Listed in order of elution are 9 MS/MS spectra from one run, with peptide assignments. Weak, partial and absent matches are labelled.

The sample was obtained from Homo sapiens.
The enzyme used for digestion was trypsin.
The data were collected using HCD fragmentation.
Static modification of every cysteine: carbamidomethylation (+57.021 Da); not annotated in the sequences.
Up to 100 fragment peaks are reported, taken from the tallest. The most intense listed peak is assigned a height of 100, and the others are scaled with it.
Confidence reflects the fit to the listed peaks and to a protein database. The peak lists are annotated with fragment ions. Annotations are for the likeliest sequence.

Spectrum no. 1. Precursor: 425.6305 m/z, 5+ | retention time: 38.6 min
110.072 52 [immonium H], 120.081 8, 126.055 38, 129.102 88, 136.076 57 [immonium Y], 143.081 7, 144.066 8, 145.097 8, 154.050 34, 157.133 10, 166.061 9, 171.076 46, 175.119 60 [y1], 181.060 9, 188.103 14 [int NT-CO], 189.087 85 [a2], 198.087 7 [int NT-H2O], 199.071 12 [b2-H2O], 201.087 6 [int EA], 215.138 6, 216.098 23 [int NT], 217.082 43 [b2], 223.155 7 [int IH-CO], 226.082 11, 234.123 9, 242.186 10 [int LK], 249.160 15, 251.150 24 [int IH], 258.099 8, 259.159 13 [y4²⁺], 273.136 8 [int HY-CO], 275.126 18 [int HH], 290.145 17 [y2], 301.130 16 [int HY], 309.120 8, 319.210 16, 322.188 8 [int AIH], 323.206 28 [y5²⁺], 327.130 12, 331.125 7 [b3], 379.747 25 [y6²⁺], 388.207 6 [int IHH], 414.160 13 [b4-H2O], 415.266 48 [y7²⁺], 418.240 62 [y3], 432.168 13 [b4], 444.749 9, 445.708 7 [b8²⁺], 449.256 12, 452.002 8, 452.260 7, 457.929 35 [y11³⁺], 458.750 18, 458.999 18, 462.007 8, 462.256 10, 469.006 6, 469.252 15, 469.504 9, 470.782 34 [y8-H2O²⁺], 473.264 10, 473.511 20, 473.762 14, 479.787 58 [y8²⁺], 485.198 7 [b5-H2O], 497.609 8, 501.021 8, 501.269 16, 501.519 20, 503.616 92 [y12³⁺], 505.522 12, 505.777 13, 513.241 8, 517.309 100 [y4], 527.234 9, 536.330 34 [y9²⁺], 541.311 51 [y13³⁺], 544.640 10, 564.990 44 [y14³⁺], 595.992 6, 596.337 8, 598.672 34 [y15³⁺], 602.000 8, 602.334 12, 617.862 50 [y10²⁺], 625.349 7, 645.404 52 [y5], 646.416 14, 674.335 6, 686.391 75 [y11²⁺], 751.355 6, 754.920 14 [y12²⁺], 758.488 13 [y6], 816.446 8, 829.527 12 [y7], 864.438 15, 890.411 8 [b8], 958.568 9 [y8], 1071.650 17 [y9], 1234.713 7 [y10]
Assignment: SENTAIHHYLEALKVKDR
Estimated probability: 0.99
Precursor error: +1.8 ppm; Intensity explained: 67%; Taxon: Homo sapiens

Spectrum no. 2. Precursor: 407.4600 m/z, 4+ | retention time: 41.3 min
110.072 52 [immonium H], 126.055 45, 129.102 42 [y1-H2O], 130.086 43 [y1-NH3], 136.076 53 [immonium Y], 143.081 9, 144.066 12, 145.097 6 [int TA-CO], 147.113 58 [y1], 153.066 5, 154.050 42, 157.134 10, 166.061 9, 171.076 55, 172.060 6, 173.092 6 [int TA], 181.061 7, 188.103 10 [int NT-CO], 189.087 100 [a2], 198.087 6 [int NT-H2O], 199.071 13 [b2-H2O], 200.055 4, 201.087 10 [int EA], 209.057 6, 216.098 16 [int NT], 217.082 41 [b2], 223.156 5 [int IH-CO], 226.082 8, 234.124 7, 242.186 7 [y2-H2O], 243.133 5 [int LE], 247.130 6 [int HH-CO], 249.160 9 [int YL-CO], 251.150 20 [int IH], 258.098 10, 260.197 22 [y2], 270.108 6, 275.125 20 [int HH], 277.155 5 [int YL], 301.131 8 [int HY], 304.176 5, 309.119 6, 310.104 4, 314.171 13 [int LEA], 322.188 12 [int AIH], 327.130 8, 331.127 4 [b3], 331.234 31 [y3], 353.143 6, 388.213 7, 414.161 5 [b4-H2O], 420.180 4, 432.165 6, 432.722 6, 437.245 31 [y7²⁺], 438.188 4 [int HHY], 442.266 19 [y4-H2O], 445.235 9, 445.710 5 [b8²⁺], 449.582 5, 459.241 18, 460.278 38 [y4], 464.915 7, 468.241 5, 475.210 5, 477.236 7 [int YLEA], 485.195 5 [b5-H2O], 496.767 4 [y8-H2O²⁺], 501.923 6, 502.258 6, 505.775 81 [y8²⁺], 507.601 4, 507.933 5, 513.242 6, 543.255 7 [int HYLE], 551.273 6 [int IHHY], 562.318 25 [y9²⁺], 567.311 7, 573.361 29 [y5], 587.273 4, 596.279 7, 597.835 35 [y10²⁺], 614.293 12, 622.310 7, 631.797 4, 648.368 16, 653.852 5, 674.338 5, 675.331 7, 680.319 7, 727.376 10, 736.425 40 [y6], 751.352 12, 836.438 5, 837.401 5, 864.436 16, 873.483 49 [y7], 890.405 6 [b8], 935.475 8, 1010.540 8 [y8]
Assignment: SENTAIHHYLEALK at M+1
Estimated probability: 0.80
Runners-up: SEN[Deamidated]TAIHHYLEALK, probability 0.05
Taxon: Homo sapiens

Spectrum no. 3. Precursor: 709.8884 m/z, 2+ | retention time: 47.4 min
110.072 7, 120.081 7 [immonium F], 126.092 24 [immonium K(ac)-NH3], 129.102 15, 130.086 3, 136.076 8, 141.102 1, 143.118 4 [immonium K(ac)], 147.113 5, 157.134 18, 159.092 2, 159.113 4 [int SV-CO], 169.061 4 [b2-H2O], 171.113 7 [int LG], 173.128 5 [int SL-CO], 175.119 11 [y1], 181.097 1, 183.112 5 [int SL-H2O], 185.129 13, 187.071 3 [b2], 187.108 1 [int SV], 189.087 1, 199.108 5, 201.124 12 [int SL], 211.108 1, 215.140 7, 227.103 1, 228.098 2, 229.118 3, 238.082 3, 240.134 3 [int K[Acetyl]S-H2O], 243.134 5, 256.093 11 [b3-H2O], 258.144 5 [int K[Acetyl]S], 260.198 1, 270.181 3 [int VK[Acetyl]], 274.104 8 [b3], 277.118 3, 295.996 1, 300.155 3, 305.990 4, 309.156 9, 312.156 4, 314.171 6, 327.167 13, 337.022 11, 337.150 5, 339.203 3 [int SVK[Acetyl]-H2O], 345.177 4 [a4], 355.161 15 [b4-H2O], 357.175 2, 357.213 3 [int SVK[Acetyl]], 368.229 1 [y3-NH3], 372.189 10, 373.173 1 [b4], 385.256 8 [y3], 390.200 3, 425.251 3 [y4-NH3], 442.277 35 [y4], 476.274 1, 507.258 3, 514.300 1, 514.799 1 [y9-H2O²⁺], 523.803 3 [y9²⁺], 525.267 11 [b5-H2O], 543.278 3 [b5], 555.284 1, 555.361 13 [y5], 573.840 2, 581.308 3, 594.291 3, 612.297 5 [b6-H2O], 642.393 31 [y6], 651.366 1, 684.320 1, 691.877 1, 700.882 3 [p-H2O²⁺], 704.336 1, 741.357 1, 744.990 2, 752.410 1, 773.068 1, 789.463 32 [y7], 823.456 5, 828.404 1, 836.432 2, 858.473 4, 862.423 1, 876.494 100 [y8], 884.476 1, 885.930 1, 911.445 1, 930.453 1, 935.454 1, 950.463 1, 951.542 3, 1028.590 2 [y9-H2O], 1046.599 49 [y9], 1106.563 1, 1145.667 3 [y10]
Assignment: EGSVK[Acetyl]SFSLGPLR
Estimated probability: 0.99
Precursor error: +4.0 ppm; Intensity explained: 66%; Taxon: Homo sapiens

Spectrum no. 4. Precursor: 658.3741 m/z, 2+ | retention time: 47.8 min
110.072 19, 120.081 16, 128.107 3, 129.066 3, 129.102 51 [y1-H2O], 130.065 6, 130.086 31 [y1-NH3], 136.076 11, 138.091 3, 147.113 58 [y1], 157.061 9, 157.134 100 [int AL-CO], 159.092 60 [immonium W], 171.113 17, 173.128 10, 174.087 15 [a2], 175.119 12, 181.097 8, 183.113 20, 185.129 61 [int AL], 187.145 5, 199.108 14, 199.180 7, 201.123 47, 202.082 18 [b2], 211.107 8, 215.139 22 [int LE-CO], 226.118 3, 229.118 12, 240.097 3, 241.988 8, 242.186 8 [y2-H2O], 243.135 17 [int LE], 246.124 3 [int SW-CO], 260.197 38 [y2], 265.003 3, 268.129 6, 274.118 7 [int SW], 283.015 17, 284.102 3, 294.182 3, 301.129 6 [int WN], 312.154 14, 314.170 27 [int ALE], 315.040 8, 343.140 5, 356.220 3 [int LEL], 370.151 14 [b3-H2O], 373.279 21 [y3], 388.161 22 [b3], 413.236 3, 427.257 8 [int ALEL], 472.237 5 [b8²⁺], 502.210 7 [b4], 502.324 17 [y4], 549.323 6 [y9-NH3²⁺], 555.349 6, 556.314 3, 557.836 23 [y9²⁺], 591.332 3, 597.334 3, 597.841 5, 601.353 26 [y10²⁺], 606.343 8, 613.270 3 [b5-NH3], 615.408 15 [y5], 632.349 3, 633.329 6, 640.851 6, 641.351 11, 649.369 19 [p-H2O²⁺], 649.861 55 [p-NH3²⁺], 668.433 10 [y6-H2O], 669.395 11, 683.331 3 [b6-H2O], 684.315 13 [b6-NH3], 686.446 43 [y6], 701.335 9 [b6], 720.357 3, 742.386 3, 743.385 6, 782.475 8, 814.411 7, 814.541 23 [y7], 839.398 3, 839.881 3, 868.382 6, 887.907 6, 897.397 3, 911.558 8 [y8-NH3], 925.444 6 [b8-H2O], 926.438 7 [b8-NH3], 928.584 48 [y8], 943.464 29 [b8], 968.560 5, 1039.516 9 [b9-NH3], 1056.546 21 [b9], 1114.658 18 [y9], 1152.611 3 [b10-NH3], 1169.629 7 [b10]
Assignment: NSWNKALELLK
Estimated probability: 0.99
Precursor error: +3.1 ppm; Intensity explained: 71%; Taxon: Homo sapiens

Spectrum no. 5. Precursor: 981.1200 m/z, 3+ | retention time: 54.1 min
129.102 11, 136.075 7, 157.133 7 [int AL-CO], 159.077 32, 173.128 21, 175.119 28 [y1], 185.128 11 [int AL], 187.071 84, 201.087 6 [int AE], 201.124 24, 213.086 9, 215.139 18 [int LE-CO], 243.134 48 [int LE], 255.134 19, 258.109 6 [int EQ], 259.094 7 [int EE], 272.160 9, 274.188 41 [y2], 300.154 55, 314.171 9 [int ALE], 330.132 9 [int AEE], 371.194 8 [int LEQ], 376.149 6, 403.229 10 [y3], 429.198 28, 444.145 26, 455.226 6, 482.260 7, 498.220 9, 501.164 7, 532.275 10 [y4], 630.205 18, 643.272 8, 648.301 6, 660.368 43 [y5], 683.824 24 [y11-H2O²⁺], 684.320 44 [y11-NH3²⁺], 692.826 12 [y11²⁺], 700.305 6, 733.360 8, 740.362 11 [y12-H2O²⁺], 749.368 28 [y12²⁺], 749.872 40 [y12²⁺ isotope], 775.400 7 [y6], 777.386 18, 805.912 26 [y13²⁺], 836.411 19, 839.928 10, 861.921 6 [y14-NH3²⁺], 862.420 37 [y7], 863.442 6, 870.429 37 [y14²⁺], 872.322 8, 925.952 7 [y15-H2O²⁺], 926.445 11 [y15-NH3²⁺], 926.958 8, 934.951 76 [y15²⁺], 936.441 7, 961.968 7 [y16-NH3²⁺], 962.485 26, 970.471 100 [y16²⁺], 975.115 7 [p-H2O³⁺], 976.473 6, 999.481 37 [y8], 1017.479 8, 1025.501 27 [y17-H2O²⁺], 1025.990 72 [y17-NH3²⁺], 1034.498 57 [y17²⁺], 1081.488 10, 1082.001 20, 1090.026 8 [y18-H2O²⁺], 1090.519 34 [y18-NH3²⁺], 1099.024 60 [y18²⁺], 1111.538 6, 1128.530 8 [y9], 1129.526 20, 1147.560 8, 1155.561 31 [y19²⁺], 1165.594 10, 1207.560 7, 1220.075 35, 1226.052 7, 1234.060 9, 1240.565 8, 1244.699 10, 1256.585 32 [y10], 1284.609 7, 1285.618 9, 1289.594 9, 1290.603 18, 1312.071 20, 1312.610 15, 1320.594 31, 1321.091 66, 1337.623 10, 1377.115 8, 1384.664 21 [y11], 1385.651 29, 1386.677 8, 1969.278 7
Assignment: [Carbamyl]-DALECLEQAEEIIQQEHSDKEEVR
Estimated probability: 0.99
Precursor error: -0.9 ppm; Intensity explained: 55%; Taxon: Homo sapiens

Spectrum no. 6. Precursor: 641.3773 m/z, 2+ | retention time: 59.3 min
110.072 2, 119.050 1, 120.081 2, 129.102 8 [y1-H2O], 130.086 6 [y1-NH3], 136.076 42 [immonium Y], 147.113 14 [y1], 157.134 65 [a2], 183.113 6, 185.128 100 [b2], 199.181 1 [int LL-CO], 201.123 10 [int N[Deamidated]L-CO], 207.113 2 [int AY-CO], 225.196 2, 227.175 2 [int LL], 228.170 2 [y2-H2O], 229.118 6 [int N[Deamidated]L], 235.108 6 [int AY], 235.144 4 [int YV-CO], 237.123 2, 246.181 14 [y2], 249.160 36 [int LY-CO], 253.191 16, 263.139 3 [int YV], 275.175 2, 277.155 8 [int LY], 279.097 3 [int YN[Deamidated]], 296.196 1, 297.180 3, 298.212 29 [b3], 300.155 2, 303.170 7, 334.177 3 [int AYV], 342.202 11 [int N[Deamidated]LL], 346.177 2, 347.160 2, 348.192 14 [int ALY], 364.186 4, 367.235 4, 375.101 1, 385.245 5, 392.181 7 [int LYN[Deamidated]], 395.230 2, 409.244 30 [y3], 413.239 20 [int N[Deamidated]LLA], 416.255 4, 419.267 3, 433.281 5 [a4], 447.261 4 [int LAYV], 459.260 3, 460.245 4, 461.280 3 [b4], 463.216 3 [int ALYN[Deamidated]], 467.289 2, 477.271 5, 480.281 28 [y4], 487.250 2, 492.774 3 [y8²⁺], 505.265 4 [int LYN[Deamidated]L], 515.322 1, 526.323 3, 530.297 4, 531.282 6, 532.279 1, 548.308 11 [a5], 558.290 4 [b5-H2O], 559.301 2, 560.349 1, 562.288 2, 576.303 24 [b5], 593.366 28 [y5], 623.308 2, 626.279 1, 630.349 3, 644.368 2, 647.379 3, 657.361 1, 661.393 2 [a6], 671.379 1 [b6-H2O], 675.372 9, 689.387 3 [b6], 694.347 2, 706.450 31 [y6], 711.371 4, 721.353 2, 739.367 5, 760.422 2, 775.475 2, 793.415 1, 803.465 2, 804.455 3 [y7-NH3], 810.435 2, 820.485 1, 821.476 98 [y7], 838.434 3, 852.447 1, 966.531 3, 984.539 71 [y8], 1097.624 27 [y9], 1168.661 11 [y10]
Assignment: LALYN[Deamidated]LLAYVK
Estimated probability: 0.99
Precursor error: +1.6 ppm; Intensity explained: 83%; Taxon: Homo sapiens

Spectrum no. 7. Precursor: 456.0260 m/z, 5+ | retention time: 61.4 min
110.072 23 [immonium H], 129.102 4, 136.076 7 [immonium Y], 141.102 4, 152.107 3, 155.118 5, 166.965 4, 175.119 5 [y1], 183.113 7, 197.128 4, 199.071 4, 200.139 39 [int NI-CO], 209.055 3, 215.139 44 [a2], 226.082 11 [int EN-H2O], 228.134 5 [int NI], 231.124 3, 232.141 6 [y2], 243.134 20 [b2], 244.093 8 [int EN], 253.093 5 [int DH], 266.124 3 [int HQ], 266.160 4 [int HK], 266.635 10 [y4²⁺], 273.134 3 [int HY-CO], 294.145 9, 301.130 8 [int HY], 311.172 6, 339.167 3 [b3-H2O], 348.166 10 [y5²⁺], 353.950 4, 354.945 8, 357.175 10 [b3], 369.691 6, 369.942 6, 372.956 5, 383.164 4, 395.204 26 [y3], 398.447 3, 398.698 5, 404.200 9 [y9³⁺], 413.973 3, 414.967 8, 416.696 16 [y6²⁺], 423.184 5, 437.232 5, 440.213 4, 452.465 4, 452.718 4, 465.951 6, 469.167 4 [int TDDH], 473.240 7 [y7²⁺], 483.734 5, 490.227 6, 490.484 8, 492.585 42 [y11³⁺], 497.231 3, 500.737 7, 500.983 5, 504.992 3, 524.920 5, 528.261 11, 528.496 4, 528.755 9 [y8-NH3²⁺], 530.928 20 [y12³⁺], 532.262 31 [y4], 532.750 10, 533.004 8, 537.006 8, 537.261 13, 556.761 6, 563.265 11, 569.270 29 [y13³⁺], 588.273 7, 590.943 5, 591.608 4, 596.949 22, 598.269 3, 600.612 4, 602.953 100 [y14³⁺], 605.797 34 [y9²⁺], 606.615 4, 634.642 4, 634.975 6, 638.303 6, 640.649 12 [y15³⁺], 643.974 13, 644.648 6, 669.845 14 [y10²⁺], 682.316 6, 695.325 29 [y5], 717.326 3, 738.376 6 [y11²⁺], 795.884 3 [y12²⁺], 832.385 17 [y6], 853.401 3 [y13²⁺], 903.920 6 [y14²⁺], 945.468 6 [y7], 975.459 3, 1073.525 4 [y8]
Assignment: LENITDDHKHQIHYHYGR
Estimated probability: 0.99
Precursor error: +2.3 ppm; Intensity explained: 65%; Taxon: Homo sapiens

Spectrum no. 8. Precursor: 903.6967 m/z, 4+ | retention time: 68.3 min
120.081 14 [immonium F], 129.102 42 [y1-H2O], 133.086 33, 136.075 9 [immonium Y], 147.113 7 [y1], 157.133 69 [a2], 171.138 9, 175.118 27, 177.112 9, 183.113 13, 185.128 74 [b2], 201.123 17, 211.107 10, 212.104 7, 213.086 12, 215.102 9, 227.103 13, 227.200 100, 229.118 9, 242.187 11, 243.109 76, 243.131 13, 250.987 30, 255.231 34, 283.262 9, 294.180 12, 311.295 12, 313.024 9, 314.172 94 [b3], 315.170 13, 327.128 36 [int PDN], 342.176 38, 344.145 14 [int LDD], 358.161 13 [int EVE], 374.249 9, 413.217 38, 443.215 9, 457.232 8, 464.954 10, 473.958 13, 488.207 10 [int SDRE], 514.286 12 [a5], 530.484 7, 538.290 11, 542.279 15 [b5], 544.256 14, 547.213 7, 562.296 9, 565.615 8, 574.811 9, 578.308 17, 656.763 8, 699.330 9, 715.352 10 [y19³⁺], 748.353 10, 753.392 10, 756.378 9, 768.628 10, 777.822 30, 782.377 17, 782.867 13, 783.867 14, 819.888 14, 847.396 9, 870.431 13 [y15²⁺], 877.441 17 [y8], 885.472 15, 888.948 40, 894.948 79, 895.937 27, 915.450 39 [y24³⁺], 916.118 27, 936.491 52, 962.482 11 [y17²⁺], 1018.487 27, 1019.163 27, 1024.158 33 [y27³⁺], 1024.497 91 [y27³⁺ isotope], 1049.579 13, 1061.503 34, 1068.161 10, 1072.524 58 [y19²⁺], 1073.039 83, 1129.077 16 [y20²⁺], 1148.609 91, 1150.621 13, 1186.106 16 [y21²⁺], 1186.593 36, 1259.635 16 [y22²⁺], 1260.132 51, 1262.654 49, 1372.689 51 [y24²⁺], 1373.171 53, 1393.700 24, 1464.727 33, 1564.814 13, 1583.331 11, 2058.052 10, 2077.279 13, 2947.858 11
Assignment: ALEVEPDNPEFNIGYAITVYRLDDSDREGSVK
Estimated probability: 0.90
Precursor error: +4.1 ppm; Intensity explained: 31%; Taxon: Homo sapiens

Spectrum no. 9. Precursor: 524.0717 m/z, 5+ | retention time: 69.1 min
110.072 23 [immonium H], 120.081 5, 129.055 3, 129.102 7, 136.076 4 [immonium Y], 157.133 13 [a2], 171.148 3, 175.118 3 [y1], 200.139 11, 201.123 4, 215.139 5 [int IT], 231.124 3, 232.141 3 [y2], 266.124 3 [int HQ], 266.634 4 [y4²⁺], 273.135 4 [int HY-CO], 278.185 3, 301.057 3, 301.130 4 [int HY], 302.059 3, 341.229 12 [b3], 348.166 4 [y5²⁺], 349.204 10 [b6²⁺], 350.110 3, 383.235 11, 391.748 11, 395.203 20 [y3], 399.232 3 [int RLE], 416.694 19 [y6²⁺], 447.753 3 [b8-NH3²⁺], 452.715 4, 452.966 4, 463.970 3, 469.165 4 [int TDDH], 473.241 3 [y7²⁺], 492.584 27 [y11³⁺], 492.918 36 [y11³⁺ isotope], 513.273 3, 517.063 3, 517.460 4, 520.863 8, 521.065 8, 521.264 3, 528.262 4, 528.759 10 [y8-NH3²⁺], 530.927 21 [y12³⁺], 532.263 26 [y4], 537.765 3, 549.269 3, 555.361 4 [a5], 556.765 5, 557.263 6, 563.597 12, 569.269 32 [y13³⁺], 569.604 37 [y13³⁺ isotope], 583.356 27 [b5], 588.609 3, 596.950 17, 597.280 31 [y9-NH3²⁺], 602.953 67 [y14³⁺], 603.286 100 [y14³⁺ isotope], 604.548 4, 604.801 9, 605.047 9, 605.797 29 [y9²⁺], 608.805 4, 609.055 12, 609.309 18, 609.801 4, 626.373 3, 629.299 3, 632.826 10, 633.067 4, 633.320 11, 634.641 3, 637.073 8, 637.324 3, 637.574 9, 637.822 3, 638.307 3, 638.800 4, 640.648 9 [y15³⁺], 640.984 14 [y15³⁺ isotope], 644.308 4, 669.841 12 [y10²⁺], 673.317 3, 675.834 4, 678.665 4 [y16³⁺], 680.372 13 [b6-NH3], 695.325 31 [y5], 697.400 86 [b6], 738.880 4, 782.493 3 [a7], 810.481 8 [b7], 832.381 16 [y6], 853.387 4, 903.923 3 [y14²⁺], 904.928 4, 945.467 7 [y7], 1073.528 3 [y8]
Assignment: ALRLENITDDHKHQIHYHYGR
Estimated probability: 0.99
Precursor error: +4.4 ppm; Intensity explained: 72%; Taxon: Homo sapiens